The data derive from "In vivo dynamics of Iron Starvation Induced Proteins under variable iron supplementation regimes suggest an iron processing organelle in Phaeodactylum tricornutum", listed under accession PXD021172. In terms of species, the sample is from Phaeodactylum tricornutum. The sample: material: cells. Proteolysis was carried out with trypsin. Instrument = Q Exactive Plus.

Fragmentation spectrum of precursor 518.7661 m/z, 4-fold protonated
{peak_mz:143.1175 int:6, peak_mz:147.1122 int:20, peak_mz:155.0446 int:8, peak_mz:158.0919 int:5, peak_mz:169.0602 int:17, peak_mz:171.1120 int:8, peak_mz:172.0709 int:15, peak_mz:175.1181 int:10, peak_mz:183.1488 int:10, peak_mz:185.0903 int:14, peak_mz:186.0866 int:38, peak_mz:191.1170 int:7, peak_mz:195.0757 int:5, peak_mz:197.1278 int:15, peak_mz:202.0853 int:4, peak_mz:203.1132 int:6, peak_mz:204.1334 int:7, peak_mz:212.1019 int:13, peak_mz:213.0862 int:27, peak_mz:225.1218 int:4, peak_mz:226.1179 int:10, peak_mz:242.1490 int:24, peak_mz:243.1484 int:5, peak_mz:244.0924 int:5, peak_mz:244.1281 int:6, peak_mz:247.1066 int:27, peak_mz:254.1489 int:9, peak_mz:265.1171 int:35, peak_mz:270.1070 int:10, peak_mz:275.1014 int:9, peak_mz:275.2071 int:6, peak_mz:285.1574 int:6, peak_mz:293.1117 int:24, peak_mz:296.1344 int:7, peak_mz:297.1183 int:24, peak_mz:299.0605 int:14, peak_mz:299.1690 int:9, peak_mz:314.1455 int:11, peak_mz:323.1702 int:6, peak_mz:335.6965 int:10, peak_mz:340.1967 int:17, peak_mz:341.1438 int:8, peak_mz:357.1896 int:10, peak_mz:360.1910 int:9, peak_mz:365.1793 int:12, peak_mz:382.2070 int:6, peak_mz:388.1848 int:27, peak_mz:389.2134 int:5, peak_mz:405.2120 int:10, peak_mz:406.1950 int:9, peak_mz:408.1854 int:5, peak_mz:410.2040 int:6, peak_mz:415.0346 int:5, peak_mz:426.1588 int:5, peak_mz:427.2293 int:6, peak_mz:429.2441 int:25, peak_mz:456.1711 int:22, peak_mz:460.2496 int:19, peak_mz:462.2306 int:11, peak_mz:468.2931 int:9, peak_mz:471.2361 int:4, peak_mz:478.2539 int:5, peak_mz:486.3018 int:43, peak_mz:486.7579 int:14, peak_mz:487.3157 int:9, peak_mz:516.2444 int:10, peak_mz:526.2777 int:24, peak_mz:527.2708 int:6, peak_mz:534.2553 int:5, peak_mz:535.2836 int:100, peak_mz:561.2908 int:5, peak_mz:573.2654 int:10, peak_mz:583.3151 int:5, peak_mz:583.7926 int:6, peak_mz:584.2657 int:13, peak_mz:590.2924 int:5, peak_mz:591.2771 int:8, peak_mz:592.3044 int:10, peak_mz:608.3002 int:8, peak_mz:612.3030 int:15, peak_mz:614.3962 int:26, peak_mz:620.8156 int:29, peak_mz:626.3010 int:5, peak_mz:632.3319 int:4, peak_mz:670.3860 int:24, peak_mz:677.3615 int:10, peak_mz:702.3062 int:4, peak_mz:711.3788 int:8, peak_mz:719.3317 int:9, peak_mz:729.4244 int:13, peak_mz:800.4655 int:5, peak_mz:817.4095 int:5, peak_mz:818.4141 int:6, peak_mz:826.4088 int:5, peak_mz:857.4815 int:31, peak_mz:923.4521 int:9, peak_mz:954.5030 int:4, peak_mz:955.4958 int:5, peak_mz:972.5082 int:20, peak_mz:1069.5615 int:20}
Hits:
  EYLQGQIGNPDGADKPNKK: 99%
Mass error: +0.9 ppm; Share of listed intensity explained: 69%; Bond coverage: 16 of 18; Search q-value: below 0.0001; Measured neutral mass: 2071.035 Da
Peak assignments: 147.1122 is y1 +K | 275.2071 is y2 +K | 486.3018 is y4 +PN | 614.3962 is y5 +K | 729.4244 is y6 +D | 800.4655 is y7 +A | 857.4815 is y8 +G | 429.2441 is y8^2 | 972.5082 is y9 +D | 486.7579 is y9^2 | 1069.5615 is y10 +P | 535.2836 is y10^2 | 357.1896 is y10^3 | 592.3044 is y11^2 +N | 620.8156 is y12^2 +G | 677.3615 is y13^2 +I | 293.1117 is b2 +EY | 406.1950 is b3 +L | 534.2553 is b4 +Q | 591.2771 is b5 +G | 719.3317 is b6 +Q | 468.2931 is y4-18 | 954.5030 is y9-18 | 526.2777 is y10-18^2 | 583.7926 is y11-17^2 | 612.3030 is y12-17^2 | 275.1014 is b2-18 | 388.1848 is b3-18 | 516.2444 is b4-18 | 573.2654 is b5-18 | 702.3062 is b6-17 | 265.1171 is a2 | 143.1175 is int(IG-28) | 158.0919 is int(QG-28) | 171.1120 is int(IG) | 172.0709 is int(GN) | 185.0903 is int(PD-28) | 186.0866 is int(QG) | 212.1019 is int(NP) | 213.0862 is int(PD) | 242.1490 is int(LQ) | 244.0924 is int(DGA) | 244.1281 is int(DK) | 270.1070 is int(PDG) | 285.1574 is int(IGN) | 299.1690 is int(LQG) | 314.1455 is int(QGQ) | 340.1967 is int(KPN) | 341.1438 is int(PDGA) | 382.2070 is int(IGNP) | 405.2120 is int(YLQ) | 427.2293 is int(LQGQ) | 456.1711 is int(PDGAD) | 462.2306 is int(YLQG) | 584.2657 is int(PDGADK)